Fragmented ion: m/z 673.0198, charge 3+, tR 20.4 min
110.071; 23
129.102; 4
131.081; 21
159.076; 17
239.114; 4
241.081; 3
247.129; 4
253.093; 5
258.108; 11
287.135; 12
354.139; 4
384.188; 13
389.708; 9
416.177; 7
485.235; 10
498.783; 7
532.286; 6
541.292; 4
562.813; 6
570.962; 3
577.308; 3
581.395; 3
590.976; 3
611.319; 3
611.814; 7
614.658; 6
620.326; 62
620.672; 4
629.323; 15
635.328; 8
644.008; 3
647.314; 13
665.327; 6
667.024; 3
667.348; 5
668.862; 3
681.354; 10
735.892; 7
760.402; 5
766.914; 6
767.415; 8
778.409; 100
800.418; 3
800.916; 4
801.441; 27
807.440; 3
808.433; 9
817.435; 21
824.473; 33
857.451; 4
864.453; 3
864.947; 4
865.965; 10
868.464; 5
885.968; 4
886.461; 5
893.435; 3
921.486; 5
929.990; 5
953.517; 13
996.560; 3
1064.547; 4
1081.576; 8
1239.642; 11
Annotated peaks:
- 247.13: y2 +DL
- 384.19: y3 +H
- 485.24: y4 +T
- 681.35: y6 +PV
- 778.41: y7 +P
- 389.71: y7++
- 893.44: y8 +D
- 801.44: y14++
- 865.97: y15++ +E
- 929.99: y16++ +Q
- 644.01: y17+++ +A
- 159.08: b2 +SA
- 287.14: b3 +Q
- 416.18: b4 +E
- 868.46: b8
- 996.56: b9 +K
- 498.78: b9++
- 562.81: b10++ +Q
- 1239.64: b11 +D
- 620.33: b11++
- 766.91: b14++ +PPV
- 817.44: b15++ +T
- 885.97: b16++ +H
- 760.40: y7-H2O
- 857.45: y15-NH3++
- 921.49: y16-NH3++
- 611.32: b11-H2O++
- 611.81: b11-NH3++
- 808.43: b15-H2O++
- 131.08: a2
- 667.35: precursor-NH3+++
- 239.11: TH internal
- 253.09: HD internal
- 258.11: QE internal
- 354.14: THD internal
- 532.29: PPVTH internal
- 647.31: PPVTHD internal
- 110.07: H immonium
- 767.42: b14++ isotope
- 886.46: b16++ isotope
Potential peptides:
  SAQEPARKKQDPPVTHDL: near certain, 99%
Mods: none
Formula: C86H141N27O29
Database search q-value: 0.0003
Observed mass: 2016.038 Da
Residues whose order the peaks leave open: P5-K8, P13-V14, D17-L18

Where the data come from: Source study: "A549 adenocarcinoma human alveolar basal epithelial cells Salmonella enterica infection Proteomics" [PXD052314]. The study covers Escherichia coli and Homo sapiens. Data were acquired on peptides that had not been treated with a protease. Which instrument and fragmentation? Orbitrap Exploris 480 and HCD.